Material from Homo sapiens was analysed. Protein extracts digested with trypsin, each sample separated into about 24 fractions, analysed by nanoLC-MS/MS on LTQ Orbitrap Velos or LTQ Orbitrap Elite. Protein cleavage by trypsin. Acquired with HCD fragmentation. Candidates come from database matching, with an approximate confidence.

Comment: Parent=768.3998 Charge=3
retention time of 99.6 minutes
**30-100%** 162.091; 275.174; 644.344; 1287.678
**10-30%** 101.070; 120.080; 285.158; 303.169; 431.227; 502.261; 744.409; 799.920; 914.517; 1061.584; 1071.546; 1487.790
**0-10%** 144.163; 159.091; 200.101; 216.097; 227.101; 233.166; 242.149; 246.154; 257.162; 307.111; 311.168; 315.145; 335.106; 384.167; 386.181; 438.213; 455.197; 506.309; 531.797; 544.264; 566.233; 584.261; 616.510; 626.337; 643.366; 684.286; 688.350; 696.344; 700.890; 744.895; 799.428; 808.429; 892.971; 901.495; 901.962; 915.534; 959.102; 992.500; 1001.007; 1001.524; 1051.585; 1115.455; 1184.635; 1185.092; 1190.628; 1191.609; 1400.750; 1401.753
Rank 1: [+42.0106]-FIQAWQSLPEFGITHFIAR [near certain, 99%]
PTMs: acetylation on the N-terminus
Intensity explained: 80%
Cleavages seen: 14 of 18
Protein match: Fermitin family homolog 2 (FERMT2, Q96AC1)
Species: Homo sapiens
Measured neutral mass: 2302.178 Da
Order not fixed by the main ion series: F1-I2, G12-I13, F16-I17, A18-R19
Peak assignments: 246.154 (y2) | 506.309 (y4) | 643.366 (y5) | 744.409 (y6) | 914.517 (y8) | 1061.584 (y9) | 1190.628 (y10) | 1287.678 (y11) | 644.344 (y11++) | 1400.750 (y12) | 700.890 (y12++) | 1487.790 (y13) | 808.429 (y14++) | 1001.007 (y17++) | 303.169 (b2) | 431.227 (b3) | 502.261 (b4) | 688.350 (b5) | 626.337 (y5-NH3) | 799.428 (y14-H2O++) | 799.920 (y14-NH3++) | 892.971 (y15-NH3++) | 992.500 (y17-NH3++) | 285.158 (b2-H2O) | 162.091 (a1) | 275.174 (a2) | 200.101 (int. QA) | 216.097 (int. QS) | 227.101 (int. PE) | 242.149 (int. IQ) | 315.145 (int. WQ) | 386.181 (int. QAW) | 101.070 (Imm-Q) | 120.080 (Imm-F) | 159.091 (Imm-W) | 1401.753 (y12 iso1)